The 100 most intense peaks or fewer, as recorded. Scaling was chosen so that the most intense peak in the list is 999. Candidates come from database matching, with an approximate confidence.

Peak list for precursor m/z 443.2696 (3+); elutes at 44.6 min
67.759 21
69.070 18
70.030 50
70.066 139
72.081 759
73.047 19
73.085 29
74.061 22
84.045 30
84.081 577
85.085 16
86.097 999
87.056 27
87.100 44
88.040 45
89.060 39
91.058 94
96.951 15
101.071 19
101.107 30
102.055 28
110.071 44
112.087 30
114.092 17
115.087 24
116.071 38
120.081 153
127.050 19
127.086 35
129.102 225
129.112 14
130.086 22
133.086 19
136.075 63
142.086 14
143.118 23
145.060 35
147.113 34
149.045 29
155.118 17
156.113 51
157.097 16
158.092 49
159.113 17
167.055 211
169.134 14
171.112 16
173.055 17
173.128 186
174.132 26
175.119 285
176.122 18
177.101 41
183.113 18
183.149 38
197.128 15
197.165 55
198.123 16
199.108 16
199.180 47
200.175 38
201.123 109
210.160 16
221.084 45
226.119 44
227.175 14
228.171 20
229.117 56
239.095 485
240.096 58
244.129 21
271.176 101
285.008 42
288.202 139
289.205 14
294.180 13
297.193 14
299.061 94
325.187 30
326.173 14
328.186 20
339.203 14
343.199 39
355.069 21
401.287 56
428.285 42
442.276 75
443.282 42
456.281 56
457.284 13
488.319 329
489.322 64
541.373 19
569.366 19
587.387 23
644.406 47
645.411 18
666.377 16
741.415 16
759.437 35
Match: KVDLLDGVSIIR
Est. probability: 0.99
PTMs: none; Calculated mass: 1326.7871 Da; Bond coverage: 10 of 11; Neutral mass: 1326.787 Da
Interpreted peaks: 72.081 [imm(V)] | 73.085 [imm(V) iso1] | 84.081 [imm(K-NH3)] | 85.085 [imm(K-NH3) iso1] | 86.097 [imm(L/I)] | 87.100 [imm(L/I) iso1] | 88.040 [imm(D)] | 101.107 [a1] | 112.087 [imm(R-NH3)] | 129.102 [GV-CO internal] | 129.112 [imm(R)] | 145.060 [DG-CO internal] | 157.097 [GV internal] | 158.092 [y1-NH3] | 173.055 [DG internal] | 173.128 [SI-CO internal] | 174.132 [SI-CO internal iso1] | 175.119 [y1] | 176.122 [y1 iso1] | 183.113 [SI-H2O internal] | 199.180 [LL-CO internal] | 200.175 [a2] | 201.123 [SI internal] | 210.160 [b2-H2O] | 226.119 [GVS-H2O internal] | 227.175 [LL internal] | 228.171 [b2] | 229.117 [DL internal] | 244.129 [GVS internal] | 271.176 [y2-NH3] | 288.202 [y2] | 289.205 [y2 iso1] | 325.187 [b3-H2O] | 326.173 [b3-NH3] | 328.186 [VDL internal] | 343.199 [b3] | 401.287 [y3] | 428.285 [a4] | 456.281 [b4] | 457.284 [b4 iso1] | 488.319 [y4] | 489.322 [y4 iso1] | 541.373 [a5] | 569.366 [b5] | 587.387 [y5] | 644.406 [y6] | 645.411 [y6 iso1] | 666.377 [b6-H2O] | 741.415 [b7] | 759.437 [y7]

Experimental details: For digestion, trypsin was used. Fragmentation mode: HCD.